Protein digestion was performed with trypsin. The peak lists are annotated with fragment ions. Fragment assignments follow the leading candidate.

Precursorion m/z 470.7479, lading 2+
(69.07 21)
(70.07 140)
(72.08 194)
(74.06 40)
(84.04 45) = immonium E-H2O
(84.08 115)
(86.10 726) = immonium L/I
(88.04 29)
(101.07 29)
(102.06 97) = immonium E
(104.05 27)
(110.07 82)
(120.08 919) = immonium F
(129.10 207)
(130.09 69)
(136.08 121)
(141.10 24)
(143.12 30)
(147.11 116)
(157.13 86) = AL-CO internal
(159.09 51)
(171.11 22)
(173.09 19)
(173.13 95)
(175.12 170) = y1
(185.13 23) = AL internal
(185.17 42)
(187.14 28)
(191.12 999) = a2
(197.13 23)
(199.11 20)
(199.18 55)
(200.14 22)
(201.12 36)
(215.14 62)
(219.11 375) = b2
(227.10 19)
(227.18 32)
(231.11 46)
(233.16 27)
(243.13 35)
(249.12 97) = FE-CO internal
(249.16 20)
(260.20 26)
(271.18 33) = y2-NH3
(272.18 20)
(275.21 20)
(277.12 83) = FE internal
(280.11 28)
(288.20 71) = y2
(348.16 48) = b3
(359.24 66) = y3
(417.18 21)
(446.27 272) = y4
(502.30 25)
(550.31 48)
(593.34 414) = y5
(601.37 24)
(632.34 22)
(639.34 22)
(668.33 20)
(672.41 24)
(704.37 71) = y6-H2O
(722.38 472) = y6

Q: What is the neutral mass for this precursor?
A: Result 939.481 Da; calc: (m/z − 1.00728) × 2.

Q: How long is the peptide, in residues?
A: The peptide has 8 residues.

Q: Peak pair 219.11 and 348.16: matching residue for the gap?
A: A residue mass of 129.04, that of glutamate (E), matches the observed gap of 129.05.

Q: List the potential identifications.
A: AFEFSALR, probability 99%

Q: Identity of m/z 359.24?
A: The signal at m/z 359.24 corresponds to y3, namely the last 3 residues (ALR), charge 1+.

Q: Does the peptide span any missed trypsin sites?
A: None were missed.

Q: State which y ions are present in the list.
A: y1, y2, y3, y4, y5 and y6.